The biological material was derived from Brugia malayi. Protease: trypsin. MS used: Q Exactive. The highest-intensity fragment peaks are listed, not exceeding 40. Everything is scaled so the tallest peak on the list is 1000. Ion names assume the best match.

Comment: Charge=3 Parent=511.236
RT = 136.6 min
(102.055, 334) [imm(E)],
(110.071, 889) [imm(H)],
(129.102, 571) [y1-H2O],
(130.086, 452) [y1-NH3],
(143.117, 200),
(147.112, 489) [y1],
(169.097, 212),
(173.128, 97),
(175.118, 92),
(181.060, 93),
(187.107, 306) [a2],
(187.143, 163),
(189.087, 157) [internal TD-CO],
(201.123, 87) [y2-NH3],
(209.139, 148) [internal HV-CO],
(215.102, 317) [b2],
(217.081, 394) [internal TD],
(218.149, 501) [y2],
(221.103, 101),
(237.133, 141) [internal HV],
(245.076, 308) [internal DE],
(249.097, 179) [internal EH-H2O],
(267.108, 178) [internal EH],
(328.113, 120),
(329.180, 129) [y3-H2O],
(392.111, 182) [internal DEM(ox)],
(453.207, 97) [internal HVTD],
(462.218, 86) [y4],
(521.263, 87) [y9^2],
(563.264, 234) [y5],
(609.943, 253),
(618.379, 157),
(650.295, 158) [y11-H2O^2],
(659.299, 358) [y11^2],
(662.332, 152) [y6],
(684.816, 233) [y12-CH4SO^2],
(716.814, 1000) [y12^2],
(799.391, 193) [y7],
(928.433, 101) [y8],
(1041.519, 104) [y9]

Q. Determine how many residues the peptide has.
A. Residues: 13.

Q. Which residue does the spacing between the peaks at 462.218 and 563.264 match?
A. They sit 101.046 apart, and that matches threonine (T) (residue mass 101.048).

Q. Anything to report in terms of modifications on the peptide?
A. Yep: oxidation on M4.

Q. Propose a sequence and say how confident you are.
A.
  VDEM(ox)LEHVTDEAK - almost certain